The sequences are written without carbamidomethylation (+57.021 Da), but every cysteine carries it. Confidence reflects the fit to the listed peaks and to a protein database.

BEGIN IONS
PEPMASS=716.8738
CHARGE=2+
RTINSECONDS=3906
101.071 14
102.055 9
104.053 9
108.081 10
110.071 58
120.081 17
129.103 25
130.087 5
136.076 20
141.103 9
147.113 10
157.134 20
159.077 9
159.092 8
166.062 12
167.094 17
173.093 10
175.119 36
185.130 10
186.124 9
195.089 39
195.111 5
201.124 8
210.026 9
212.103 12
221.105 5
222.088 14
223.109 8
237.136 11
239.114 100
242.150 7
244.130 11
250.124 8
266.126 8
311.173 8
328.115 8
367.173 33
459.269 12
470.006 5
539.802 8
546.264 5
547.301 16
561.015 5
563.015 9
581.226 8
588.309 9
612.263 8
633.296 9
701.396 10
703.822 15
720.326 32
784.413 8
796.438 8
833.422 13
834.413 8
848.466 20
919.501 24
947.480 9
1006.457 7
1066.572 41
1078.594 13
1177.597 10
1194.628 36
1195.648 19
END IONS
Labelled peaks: y1 +R = 175.119, y4 +VNA = 459.269, y5 +E = 588.309, y6 +L = 701.396, y7 +F = 848.466, y8 +A = 919.501, y9 +F = 1066.572, y10 +Q = 1194.628, b2 +TH = 239.114, b3 +Q = 367.173, y10-NH3 = 1177.597, b2-H2O = 221.105, int HQ = 266.126, immonium Q = 101.071, immonium E = 102.055, immonium H = 110.071, immonium F = 120.081
Peptide call: THQFAFLEVNAR (0.99)
Modifications: none | Chemical formula: C65H97N19O18 | Calculated mass: 1431.7259 Da | Backbone bonds with an ion: 8 of 11 | Organism: Toxoplasma gondii | Measured neutral mass: 1431.733 Da

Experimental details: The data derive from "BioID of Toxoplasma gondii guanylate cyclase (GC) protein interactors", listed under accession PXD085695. Material from Toxoplasma gondii RH was analysed. Conditions of this sample: strain: RH; material: tachyzoites (purified from human foreskin fibroblasts); treatment: biotin 160 µM; time: 18 h; medium: D10 medium on human foreskin fibroblasts; extract: streptavidin pull-down of biotinylated proteins, on-bead trypsin digest. The protein sample was treated with trypsin for digestion. The instrument used was Q Exactive.